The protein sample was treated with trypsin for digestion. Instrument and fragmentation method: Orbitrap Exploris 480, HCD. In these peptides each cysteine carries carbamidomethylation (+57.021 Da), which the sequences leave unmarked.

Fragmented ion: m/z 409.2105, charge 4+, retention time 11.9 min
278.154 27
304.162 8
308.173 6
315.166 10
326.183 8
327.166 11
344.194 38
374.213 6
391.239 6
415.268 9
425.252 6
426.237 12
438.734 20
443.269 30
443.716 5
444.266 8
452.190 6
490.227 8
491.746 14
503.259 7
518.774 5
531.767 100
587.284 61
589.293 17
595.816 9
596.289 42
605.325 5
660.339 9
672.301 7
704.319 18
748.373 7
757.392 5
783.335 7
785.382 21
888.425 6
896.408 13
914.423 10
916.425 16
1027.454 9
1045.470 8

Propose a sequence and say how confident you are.
KSQVEGEEREALMK
Confidence: high

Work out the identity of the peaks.
278.154 (y2+), 315.166 (b6++), 326.183 (b3-H2O+), 327.166 (b3-NH3+), 344.194 (b3+), 374.213 (y6++), 391.239 (y3+), 415.268 (a4+), 425.252 (b4-H2O+), 426.237 (b4-NH3+), 438.734 (y7++), 443.269 (b4+), 444.266 (y4-H2O+), 503.259 (y8++), 531.767 (y9++), 587.284 (y10-H2O++), 596.289 (y10++)

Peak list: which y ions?
y2, y3, y6, y7, y8, y9 and y10.

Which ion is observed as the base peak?
m/z 531.767 is labelled y9++, which refers to the last 9 residues (GEEREALMK), charge 2+.

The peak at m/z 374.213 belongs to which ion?
m/z 374.213 = y6++; the last 6 residues (REALMK), charge 2+.

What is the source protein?
Trigger factor (tig, Q1DAT1), residues 280 to 293.